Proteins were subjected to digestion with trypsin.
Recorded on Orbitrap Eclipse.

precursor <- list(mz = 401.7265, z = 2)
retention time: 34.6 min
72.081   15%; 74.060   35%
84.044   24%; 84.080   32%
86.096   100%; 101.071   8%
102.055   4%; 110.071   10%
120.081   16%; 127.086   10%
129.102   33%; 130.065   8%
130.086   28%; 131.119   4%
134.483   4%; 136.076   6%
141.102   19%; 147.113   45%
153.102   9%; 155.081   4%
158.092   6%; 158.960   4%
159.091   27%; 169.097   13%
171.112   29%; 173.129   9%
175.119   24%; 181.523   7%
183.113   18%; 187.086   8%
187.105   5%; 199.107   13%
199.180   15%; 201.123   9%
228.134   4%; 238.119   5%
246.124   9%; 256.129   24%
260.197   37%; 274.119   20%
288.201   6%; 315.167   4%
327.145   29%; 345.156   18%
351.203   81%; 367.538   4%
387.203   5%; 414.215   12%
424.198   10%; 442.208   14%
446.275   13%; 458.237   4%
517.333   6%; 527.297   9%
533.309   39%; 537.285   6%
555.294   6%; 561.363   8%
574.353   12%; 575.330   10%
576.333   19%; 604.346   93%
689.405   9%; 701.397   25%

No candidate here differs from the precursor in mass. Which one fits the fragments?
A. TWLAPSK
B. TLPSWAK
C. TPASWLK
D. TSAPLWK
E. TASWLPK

C, TPASWLK.

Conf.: very strong, 99%
Annotation:
74.060	a1
84.080	imm(K-17)
86.096	imm(L/I)
129.102	y1-18
130.086	y1-17
141.102	int. PA-28
147.113	y1
159.091	imm(W)
169.097	int. PA
171.112	a2
199.107	b2
238.119	int. PAS-18
246.124	int. SW-28
256.129	int. PAS
260.197	y2
274.119	int. SW
327.145	int. ASW-18
345.156	int. ASW
351.203	y6^2
387.203	int. SWL
442.208	int. PASW
446.275	y3
458.237	int. ASWL
533.309	y4
555.294	int. PASWL
604.346	y5
701.397	y6